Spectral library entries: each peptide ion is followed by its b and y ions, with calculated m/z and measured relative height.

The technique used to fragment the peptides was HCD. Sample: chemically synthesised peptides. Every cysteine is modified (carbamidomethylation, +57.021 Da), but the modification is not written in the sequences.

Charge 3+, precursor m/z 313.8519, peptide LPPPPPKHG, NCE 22
365.206 | 100 y7(2+)
413.732 | 62 y8(2+)
316.679 | 33 y6(2+)
632.352 | 23 y6
535.299 | 20 y5
213.098 | 15 y2
211.144 | 10 b2
438.246 | 8 y4
405.250 | 5 b4
729.404 | 5 y7
268.153 | 4 y5(2+)
308.197 | 3 b3

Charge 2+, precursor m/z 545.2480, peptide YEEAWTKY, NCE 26
797.383 | 100 y6
293.113 | 63 b2
926.425 | 33 y7
668.340 | 27 y5
597.303 | 20 y4
182.081 | 19 y1
411.224 | 18 y3
310.176 | 16 y2
422.156 | 16 b3
908.415 | 11 b7
493.193 | 10 b4
780.320 | 8 b6
679.272 | 7 b5
454.711 | 2 b7(2+)

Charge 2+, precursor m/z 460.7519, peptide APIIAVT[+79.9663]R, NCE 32
169.097 | 100 b2
282.181 | 50 b3
639.323 | 47 y5
526.238 | 31 y4
175.119 | 22 y1
752.407 | 22 y6
395.265 | 16 b4
425.233 | 9 y7(2+)
466.302 | 3 b5
849.459 | 3 y7
455.201 | 2 y3

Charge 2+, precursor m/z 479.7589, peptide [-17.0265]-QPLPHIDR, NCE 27
319.174 | 100 y5(2+)
637.342 | 28 y5
403.230 | 24 y3
175.119 | 19 y1
290.146 | 18 y2
540.289 | 16 y4
556.288 | 11 b5
209.092 | 10 b2
270.648 | 9 y4(2+)
375.716 | 7 y6(2+)
784.399 | 7 b7
669.372 | 4 b6
750.426 | 3 y6

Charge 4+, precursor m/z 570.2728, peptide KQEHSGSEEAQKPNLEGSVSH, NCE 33
156.077 | 100 y1
243.109 | 54 y2
486.231 | 34 y5
506.720 | 24 b9(2+)
470.230 | 23 y9(2+)
939.453 | 23 y9
442.199 | 21 b8(2+)
523.262 | 21 b4
615.273 | 17 y6
377.678 | 16 b7(2+)
633.826 | 16 y12(2+)
262.135 | 15 b4(2+)
542.239 | 14 b10(2+)
698.347 | 14 y13(2+)
305.651 | 12 b5(2+)
334.162 | 12 b6(2+)
534.278 | 12 y10(2+)
606.268 | 10 b11(2+)
598.287 | 9 b16(3+)
257.161 | 7 b2
342.177 | 7 y3
429.209 | 6 y4
728.357 | 6 y7
754.348 | 5 b7
806.384 | 5 y15(2+)
386.203 | 4 b3
555.273 | 4 b15(3+)
631.629 | 4 y18(3+)
717.330 | 4 y20(3+)
762.868 | 4 y14(2+)
834.895 | 4 y16(2+)
842.400 | 4 y8
878.411 | 4 y17(2+)
968.953 | 4 b18(2+)
610.294 | 3 b5
667.316 | 3 b6
670.315 | 3 b12(2+)
883.390 | 3 b8
1083.470 | 3 b10
1211.529 | 3 b11
364.682 | 2 y7(2+)
479.564 | 2 b13(3+)
617.294 | 2 b17(3+)
646.305 | 2 b18(3+)
679.328 | 2 b19(3+)
775.863 | 2 b14(2+)
832.405 | 2 b15(2+)
925.437 | 2 b17(2+)
1012.433 | 2 b9
896.927 | 1 b16(2+)

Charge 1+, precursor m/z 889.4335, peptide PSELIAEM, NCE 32
427.219 | 100 b4
314.135 | 66 b3
540.303 | 21 b5
185.092 | 15 b2
611.340 | 13 b6
740.383 | 4 b7
350.138 | 2 y3
279.101 | 1 y2

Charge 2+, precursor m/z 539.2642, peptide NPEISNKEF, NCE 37
624.299 | 100 y5
212.103 | 99 b2
166.086 | 97 y1
341.146 | 87 b3
737.383 | 49 y6
423.224 | 48 y3
537.267 | 47 y4
482.243 | 29 y8(2+)
866.425 | 23 y7
454.230 | 14 b4
541.262 | 12 b5
912.442 | 4 b8
963.478 | 4 y8

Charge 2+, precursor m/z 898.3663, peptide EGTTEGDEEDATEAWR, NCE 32
1278.523 | 100 y11
733.363 | 38 y6
848.390 | 37 y7
1106.475 | 36 y9
977.432 | 34 y8
1407.566 | 32 y12
432.235 | 25 y3
662.326 | 21 y5
1221.502 | 21 y10
175.119 | 15 y1
361.198 | 15 y2
561.278 | 15 y4
1508.614 | 11 y13
288.119 | 10 b3
187.071 | 8 b2
389.167 | 3 b4
754.810 | 2 y13(2+)
518.209 | 1 b5
690.258 | 1 b7
1609.661 | 1 y14

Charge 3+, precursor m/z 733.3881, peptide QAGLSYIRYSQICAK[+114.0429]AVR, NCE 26
733.388 | 100 b7
914.978 | 40 y14(2+)
1000.031 | 35 y16(2+)
871.462 | 16 y13(2+)
818.430 | 14 y6
1035.549 | 11 y17(2+)
789.930 | 9 y12(2+)
200.103 | 7 b2
931.514 | 6 y7
971.520 | 6 y15(2+)
658.399 | 5 y5
175.119 | 4 y1
409.719 | 3 y6(2+)
466.261 | 3 y7(2+)
1059.573 | 3 y8
257.124 | 2 b3
345.224 | 2 y3
370.208 | 2 b4
587.362 | 2 y4
634.325 | 1 b11(2+)
655.338 | 1 y10(2+)

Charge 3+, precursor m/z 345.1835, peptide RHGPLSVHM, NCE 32
351.189 | 100 b3
287.117 | 88 y2
147.587 | 70 b2(2+)
648.358 | 24 b6
150.058 | 22 y1
176.098 | 22 b3(2+)
473.218 | 18 y4
586.302 | 15 y5
294.167 | 11 b2
324.682 | 11 b6(2+)
281.166 | 10 b5(2+)
342.181 | 9 y6(2+)
224.624 | 8 b4(2+)
747.426 | 8 b7
386.186 | 7 y3
561.326 | 6 b5
448.242 | 3 b4

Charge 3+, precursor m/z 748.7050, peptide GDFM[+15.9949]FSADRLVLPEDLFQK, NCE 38
876.446 | 100 y7
320.124 | 81 b3
422.240 | 58 y3
147.113 | 49 y1
275.171 | 47 y2
438.727 | 40 y7(2+)
535.324 | 40 y4
650.351 | 35 y5
989.530 | 25 y8
467.159 | 21 b4
779.393 | 21 y6
522.216 | 14 b9(2+)
815.944 | 14 y14(2+)
1043.425 | 14 b9
173.056 | 12 b2
889.478 | 12 y15(2+)
1255.578 | 11 b11
772.428 | 9 y13(2+)
1156.509 | 9 b10
679.396 | 5 y11(2+)

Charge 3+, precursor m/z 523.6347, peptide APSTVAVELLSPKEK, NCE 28
700.903 | 100 y13(2+)
701.419 | 84 y6
588.335 | 48 y5
501.303 | 25 y4
749.430 | 23 y14(2+)
169.097 | 21 b2
557.329 | 21 y10(2+)
606.864 | 20 y11(2+)
657.387 | 18 y12(2+)
755.393 | 16 b8
814.503 | 14 y7
943.546 | 14 y8
868.477 | 9 b9
407.755 | 7 y7(2+)
456.245 | 7 b5
472.277 | 7 y8(2+)
521.811 | 7 y9(2+)
527.282 | 7 b6
147.113 | 5 y1
294.671 | 5 y5(2+)
351.213 | 5 y6(2+)
626.351 | 5 b7
1042.614 | 5 y9
1113.651 | 5 y10
256.129 | 4 b3
251.155 | 2 y4(2+)
276.155 | 2 y2
404.250 | 2 y3